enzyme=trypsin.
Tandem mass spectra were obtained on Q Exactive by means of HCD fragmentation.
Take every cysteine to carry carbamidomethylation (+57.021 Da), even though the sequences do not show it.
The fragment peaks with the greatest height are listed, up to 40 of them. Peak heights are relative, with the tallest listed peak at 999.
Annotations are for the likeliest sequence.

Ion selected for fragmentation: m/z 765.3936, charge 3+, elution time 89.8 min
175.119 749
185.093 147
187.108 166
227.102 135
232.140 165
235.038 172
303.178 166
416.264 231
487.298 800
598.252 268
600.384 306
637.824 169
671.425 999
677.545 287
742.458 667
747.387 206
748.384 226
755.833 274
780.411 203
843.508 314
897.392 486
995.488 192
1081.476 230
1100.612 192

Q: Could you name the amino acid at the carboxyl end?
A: The residue is arginine (R).

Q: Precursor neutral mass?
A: Take the m/z, subtract 1.00728, multiply what remains by 3, and you get 2293.159 Da.

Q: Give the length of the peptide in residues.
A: Peptide length = 25 residues.

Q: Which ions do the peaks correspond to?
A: 175.119 y1 +R; 232.140 y2 +G; 303.178 y3 +A; 416.264 y4 +L; 487.298 y5 +A; 600.384 y6 +L; 671.425 y7 +A; 742.458 y8 +A; 843.508 y9 +T; 1100.612 y12 +GEA; 598.252 b7; 897.392 b10 +GEL; 1081.476 b12 +PS; 185.093 internal PS; 227.102 internal PE

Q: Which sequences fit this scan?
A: ADGGPEAGELPSIGEATAALALAGR (confident, 99%)

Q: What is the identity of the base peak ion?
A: The identity of the m/z 671.425 peak is y7: the last 7 residues (ALALAGR), charge 1+.

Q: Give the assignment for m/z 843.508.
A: m/z 843.508 is labelled y9, which refers to the last 9 residues (TAALALAGR), charge 1+.

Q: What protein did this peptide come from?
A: Pleckstrin homology-like domain family B member 1 (PHLDB1, Q86UU1, Homo sapiens), residues 627 to 651.